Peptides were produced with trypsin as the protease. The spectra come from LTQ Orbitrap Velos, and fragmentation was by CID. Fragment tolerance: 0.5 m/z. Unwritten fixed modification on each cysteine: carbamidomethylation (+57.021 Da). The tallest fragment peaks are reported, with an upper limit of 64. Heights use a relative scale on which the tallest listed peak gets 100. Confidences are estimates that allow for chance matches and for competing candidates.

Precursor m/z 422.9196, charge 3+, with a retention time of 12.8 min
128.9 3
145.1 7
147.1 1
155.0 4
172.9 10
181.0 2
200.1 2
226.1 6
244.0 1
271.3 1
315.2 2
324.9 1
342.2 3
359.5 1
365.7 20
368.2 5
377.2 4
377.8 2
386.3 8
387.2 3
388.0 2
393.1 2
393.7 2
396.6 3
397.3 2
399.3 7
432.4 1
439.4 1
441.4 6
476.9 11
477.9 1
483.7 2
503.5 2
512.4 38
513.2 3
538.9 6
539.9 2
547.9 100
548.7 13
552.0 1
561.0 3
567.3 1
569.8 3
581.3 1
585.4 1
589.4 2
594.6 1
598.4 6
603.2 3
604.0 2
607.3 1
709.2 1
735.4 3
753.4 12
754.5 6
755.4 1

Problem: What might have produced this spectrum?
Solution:
* ATAAAKPAAKPAAK	99%

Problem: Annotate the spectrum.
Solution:
m/z 155.0: b2-H2O
m/z 172.9: b2
m/z 200.1: y2-H2O
m/z 226.1: b3-H2O
m/z 365.7: y12+++
m/z 386.3: y4 or b5
m/z 476.9: y10++
m/z 512.4: y11++
m/z 547.9: y12++
m/z 561.0: b13++
m/z 598.4: y13++
m/z 753.4: y8 or b9

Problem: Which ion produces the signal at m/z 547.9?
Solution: The peak at m/z 547.9 belongs to y12++, i.e. the last 12 residues (AAAKPAAKPAAK), charge 2+.

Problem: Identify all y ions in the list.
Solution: y10, y11, y12 and y13.